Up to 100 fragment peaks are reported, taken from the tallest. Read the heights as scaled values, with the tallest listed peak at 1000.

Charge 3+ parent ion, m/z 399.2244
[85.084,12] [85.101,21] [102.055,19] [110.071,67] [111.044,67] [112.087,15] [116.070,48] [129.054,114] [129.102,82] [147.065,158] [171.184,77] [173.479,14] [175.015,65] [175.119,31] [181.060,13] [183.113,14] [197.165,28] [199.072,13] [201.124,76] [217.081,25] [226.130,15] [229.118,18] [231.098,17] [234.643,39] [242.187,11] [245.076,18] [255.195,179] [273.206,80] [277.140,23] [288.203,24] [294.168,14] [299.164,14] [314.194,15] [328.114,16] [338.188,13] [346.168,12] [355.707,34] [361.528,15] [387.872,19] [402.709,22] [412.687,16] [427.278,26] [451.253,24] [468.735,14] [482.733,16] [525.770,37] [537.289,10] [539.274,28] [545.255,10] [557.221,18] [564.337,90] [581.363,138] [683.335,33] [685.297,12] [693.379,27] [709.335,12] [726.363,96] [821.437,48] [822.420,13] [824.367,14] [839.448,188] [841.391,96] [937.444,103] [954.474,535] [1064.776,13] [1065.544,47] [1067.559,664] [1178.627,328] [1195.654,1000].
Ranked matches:
1) KLDEEHRRL: 99%
Molecular formula: C50H86N18O16 | Mass error: +3.7 ppm | Bonds covered: 6 of 8 | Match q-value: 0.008 | Protein: CDK5 regulatory subunit-associated protein 2 (CDK5RAP2, Q96SN8) | Protein positions: 1566-1574 | Taxon: Homo sapiens | Observed mass: 1194.651 Da | Residues whose order the peaks leave open: H6-R7, R8-L9
Fragment ions:
mz,ion
102.055,imm. E
110.071,imm. H
112.087,imm. R-NH3
242.187,b2
288.203,y2
355.707,y5++
427.278,y3-NH3
468.735,y7-H2O++
525.770,y8-NH3++
564.337,y4-NH3
581.363,y4
693.379,y5-NH3
821.437,y6-H2O
822.420,y6-NH3
839.448,y6
937.444,y7-NH3
954.474,y7
1067.559,y8
1195.654,precursor

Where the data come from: organism=Homo sapiens. Sample details: run type: fraction series; strain: SK-N-MC expressing HLA-A*02:01; material: cells; health: Ewing sarcoma; treatment: untreated; extract: HLA class I peptides (bb7.2 immunoprecipitation); fraction: 2. Data were acquired on peptides that had not been treated with a protease. MS/MS acquired on Orbitrap Fusion.